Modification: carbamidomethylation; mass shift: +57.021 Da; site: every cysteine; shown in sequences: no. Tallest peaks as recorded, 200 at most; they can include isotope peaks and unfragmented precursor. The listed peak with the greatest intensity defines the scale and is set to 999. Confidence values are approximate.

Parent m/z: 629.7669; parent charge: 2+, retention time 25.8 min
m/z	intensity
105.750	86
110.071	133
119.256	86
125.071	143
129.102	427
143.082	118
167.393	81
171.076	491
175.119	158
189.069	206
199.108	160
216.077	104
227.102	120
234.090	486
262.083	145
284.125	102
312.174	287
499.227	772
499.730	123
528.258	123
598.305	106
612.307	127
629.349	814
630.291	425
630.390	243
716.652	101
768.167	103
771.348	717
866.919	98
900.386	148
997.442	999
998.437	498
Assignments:
ion	m/z
y1 +R	175.12
y2 +H	312.17
y4 +SE	528.26
y6 +GW	771.35
y7 +E	900.39
y8 +P	997.44
y8(2+)	499.23
b2 +CT	262.08
a2	234.09
internal-TP	199.11
internal-PE	227.10
imm H	110.07
y8(2+) isotope	499.73
y8 isotope	998.44
Sequence: CTPEGWSEHR
ID confidence: 99%
Alternatives: -
PTMs: only the fixed ones; Elemental formula: C52H75N17O18S; Monoisotopic mass: 1257.5197 Da; Precursor error: -0.3 ppm; Matched intensity: 56%; Bond coverage: 6 of 9; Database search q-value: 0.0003; Order taken from the database: C1-T2, G5-W6, S7-E8

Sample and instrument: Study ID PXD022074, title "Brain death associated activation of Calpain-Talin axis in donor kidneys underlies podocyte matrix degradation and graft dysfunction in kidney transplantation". The origin of the sample is Homo sapiens. Digestion enzyme: trypsin. Measurements were performed with Q Exactive HF as the instrument.